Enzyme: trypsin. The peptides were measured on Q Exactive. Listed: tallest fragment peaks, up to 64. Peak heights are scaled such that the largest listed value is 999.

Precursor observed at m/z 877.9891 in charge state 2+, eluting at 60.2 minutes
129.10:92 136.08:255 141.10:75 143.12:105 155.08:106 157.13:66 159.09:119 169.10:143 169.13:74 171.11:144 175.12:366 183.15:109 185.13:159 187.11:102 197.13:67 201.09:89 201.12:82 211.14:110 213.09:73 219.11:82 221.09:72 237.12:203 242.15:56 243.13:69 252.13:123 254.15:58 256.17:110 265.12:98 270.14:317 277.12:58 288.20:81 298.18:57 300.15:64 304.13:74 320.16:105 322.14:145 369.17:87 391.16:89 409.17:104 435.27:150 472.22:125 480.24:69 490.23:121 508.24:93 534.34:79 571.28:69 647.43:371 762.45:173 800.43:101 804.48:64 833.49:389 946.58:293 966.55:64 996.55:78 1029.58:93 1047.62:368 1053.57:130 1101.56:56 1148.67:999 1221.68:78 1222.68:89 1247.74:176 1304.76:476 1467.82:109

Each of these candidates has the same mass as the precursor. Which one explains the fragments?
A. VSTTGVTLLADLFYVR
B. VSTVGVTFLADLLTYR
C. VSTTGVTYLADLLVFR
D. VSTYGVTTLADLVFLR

Candidate D: VSTYGVTTLADLVFLR. Count of matched b and y ions: 4 for A, 3 for B, 8 for C and 15 for D.

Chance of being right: 99%
Peak identities: {"y(1) +R": 175.12, "y(2) +L": 288.20, "y(3) +F": 435.27, "y(4) +V": 534.34, "y(5) +L": 647.43, "y(6) +D": 762.45, "y(7) +A": 833.49, "y(8) +L": 946.58, "y(9) +T": 1047.62, "y(10) +T": 1148.67, "y(11) +V": 1247.74, "y(12) +G": 1304.76, "y(13) +Y": 1467.82, "b(2) +VS": 187.11, "b(5) +TYG": 508.24, "b(2)-H2O": 169.10, "b(3)-H2O": 270.14, "b(5)-H2O": 490.23, "a(5)": 480.24, "LA-CO internal": 157.13, "LA internal": 185.13, "VT internal": 201.12, "YG internal": 221.09, "TY-CO internal": 237.12, "TY internal": 265.12, "LAD internal": 300.15, "TYG-H2O internal": 304.13, "YGV internal": 320.16, "TYG internal": 322.14, "STYG internal": 409.17, "immonium Y": 136.08}